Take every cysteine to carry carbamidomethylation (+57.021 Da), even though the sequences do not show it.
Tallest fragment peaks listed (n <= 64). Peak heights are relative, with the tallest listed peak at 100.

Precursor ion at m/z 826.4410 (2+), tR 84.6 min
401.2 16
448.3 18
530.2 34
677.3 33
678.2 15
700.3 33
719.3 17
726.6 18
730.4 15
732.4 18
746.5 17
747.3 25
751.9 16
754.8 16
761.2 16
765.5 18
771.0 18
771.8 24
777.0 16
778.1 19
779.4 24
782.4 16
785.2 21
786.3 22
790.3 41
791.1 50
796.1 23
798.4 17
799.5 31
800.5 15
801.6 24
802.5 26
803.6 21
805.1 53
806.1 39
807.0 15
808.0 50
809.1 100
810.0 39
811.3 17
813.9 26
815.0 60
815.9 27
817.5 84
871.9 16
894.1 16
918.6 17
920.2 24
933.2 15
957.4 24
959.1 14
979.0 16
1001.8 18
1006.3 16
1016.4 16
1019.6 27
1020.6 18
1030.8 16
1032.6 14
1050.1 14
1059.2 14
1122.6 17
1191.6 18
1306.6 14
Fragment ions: y3 +ILR = 401.2; y4 +E = 530.2; y5 +F = 677.3; y6 +I = 790.3; y8 +TQ = 1019.6; y10 +TA = 1191.6; y11 +D = 1306.6; y12++ +M = 719.3; b10 = 1122.6; b9-H2O = 957.4; parent-H2O++ = 817.5; y5 iso1 = 678.2; y8 iso1 = 1020.6
ID: ITMDTATQIFEILR
Certainty: 0.99
Modified residues: none
Precursor error: +1.4 ppm
Backbone bonds with an ion: 8 of 13
Precursor neutral mass: 1650.867 Da

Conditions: Only two runs are present: one labelled as a control and one labelled 'PDSSalt', probably a salt treatment or a different sample type. Protein cleavage by trypsin. Peptide fragmentation: CID. Fragment tolerance: 0.5 m/z.